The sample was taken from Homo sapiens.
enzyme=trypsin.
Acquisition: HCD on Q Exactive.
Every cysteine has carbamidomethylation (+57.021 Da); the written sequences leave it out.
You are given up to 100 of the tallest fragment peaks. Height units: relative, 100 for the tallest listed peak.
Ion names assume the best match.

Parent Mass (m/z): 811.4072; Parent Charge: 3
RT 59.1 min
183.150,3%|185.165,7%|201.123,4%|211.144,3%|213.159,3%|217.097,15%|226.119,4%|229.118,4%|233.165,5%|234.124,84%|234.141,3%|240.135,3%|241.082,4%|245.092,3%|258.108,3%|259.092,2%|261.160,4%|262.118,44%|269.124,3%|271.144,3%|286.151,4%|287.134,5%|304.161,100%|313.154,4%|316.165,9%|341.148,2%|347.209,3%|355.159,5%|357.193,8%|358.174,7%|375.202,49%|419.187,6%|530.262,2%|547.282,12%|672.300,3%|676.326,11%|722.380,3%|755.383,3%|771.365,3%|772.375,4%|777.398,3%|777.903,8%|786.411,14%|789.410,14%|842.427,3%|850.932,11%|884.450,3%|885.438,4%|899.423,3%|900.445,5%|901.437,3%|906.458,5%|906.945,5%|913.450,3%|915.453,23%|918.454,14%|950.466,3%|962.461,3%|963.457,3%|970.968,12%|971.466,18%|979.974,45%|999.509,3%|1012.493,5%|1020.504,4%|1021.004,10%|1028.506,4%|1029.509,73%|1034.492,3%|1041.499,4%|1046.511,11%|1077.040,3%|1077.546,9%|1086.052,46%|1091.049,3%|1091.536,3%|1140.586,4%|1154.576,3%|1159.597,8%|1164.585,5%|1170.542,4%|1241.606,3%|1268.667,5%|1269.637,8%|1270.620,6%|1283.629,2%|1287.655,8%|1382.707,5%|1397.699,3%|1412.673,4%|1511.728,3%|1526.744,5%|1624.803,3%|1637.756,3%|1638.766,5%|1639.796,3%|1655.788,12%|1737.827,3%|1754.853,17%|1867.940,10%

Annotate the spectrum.
185.165 int(LV-CO); 201.123 int(VE-CO); 213.159 int(LV); 229.118 int(VE); 233.165 int(FL-CO); 234.124 a2+; 241.082 int(EE-H2O); 245.092 b2-NH3+; 258.108 int(EQ); 259.092 int(EE); 261.160 int(FL); 262.118 b2+; 286.151 y2-H2O+; 287.134 y2-NH3+; 304.161 y2+; 347.209 a3+; 357.193 b3-H2O+; 358.174 b3-NH3+; 375.202 b3+; 419.187 y3+; 530.262 y4-NH3+; 547.282 y4+; 676.326 y5+; 722.380 y11++; 777.398 y12-H2O++; 777.903 y12-NH3++; 786.411 y12++; 789.410 y6+; 842.427 y13-NH3++; 850.932 y13++; 900.445 y7-H2O+; 906.945 y14-NH3++; 915.453 y14++; 918.454 y7+; 970.968 y15-H2O++; 971.466 y15-H2O++ iso1; 979.974 y15++; 1020.504 y16-H2O++; 1021.004 y16-NH3++; 1028.506 y8-H2O+; 1029.509 y16++; 1046.511 y8+; 1077.040 y17-H2O++; 1077.546 y17-NH3++; 1086.052 y17++; 1159.597 y9+; 1269.637 y10-H2O+; 1270.620 y10-NH3+; 1287.655 y10+

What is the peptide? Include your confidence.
{"NFLVEEEQRQLQELEKDER": "99%"}

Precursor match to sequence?
Theoretical m/z = 811.4066, thus error = +0.8 ppm.

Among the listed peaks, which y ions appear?
y2, y3, y4, y5, y6, y7, y8, y9, y10, y11, y12, y13, y14, y15, y16 and y17.

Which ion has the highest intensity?
The peak at m/z 304.161 belongs to y2+, i.e. the last 2 residues (ER), charge 1+.

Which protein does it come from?
E3 ubiquitin-protein ligase TRIM21 (TRIM21, P19474), residues 187 to 205.